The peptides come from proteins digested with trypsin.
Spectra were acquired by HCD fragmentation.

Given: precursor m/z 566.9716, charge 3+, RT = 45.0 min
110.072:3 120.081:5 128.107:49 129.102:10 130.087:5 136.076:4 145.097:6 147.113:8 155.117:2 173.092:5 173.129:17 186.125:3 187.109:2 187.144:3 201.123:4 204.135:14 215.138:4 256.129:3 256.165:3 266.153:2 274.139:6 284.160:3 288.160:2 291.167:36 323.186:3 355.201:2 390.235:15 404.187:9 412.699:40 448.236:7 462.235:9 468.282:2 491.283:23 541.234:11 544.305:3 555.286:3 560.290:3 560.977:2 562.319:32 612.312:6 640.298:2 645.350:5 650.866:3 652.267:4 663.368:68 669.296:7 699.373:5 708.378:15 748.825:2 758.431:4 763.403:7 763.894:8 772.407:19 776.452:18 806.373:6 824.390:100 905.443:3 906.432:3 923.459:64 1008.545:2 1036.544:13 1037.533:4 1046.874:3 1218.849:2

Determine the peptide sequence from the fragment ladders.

The precursor is at m/z 566.9716, its charge is 3+, and its neutral mass is 1697.893 Da.

y series (read from the C-terminus; start 19.018, water plus a proton):
y1 147.113: +128.095 = K
y2 204.135: +57.022 = G
y3 291.167: +87.032 = S
y4 390.235: +99.068 = V
y5 491.283: +101.048 = T
y6 562.319: +71.036 = A
y7 663.368: +101.049 = T
y8 776.452: +113.084 = L/I
End of the y ladder to MH+: 922.45 = a stretch that the mass alone does not identify

b series, read from the N-terminus, beginning at a proton (1.007):
b(n) 284.160: +283.153 = a stretch that the mass alone does not identify
b(n) 555.286: +271.126 = perhaps D + R (order unknown)
b(n) 612.312: +57.026 = G
b(n) 824.390: +212.078 = perhaps D + P (order unknown)
b(n) 923.459: +99.069 = V
b(n) 1036.544: +113.085 = L/I

Partial sequence: <283.153><271.126>G<212.078>VLTATVSGK. L = Leu or Ile.

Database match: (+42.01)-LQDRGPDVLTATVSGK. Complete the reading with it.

Gap 283.153 -> (+42.01)-LQ (283.153)
Gap 271.126 -> DR (271.128)
Gap 212.078 -> PD (212.080)
Peptide mass: 1697.895 Da (calculated).

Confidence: 99%
Ion assignments: 824.390 is b7, 663.368 is y7, 923.459 is b8, 128.107 is a1, 412.699 is b7 2+, 291.167 is y3, 562.319 is y6, 491.283 is y5, 772.407 is y15 2+, 776.452 is y8, 173.129 is internal TV-CO, 708.378 is y14 2+, 390.235 is y4, 204.135 is y2, 1036.544 is b9, 129.102 is y1-H2O, 404.187 is b7-NH3 2+, 462.235 is b8 2+, 147.113 is y1, 763.894 is y15-NH3 2+, 763.403 is y15-H2O 2+, 145.097 is internal TA-CO, 612.312 is b5, 806.373 is b7-H2O, 274.139 is y3-NH3, 699.373 is y14-H2O 2+, 173.092 is internal TA, 130.087 is y1-NH3, 201.123 is internal TV, 215.138 is internal LT, 284.160 is b2, 256.165 is a2, 323.186 is y7-H2O 2+, 560.290 is b10-H2O 2+, 186.125 is y2-H2O, 905.443 is b8-H2O, 187.144 is internal LT-CO, 555.286 is b4, 544.305 is y11 2+, 906.432 is b8-NH3, 650.866 is y13 2+, 1008.545 is a9, 266.153 is b2-H2O, 187.109 is y2-NH3